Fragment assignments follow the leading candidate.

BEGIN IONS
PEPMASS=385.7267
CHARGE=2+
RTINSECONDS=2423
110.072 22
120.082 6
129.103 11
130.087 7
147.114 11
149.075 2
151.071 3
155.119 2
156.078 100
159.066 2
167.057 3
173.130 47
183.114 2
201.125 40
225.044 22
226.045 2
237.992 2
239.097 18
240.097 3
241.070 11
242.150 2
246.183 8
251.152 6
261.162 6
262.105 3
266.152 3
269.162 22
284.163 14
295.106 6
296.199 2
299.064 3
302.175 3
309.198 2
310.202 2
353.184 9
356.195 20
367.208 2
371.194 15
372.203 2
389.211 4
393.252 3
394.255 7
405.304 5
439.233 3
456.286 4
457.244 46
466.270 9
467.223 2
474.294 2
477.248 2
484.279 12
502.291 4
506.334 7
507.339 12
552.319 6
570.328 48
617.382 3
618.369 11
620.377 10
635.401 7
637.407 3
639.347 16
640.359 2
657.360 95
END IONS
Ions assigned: 110.072: H immonium, 156.078: y1, 173.130: a2, 183.114: b2-H2O, 201.125: b2, 251.152: y2-H2O, 269.162: y2, 284.163: int. SLT-H2O, 296.199: b3-H2O, 302.175: int. SLT, 356.195: y3, 439.233: y4-H2O, 457.244: y4, 474.294: a5, 484.279: b5-H2O, 502.291: b5, 552.319: y5-H2O, 570.328: y5, 639.347: y6-H2O, 657.360: y6
Candidates, best first:
1) ISLTSLH (99%)
Error: +7.1 ppm
Explained intensity: 66%
Taxon: Homo sapiens
Precursor neutral mass: 769.439 Da
Order not fixed by the main ion series: none

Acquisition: The origin of the sample is Homo sapiens. Fragmentation technique: HCD.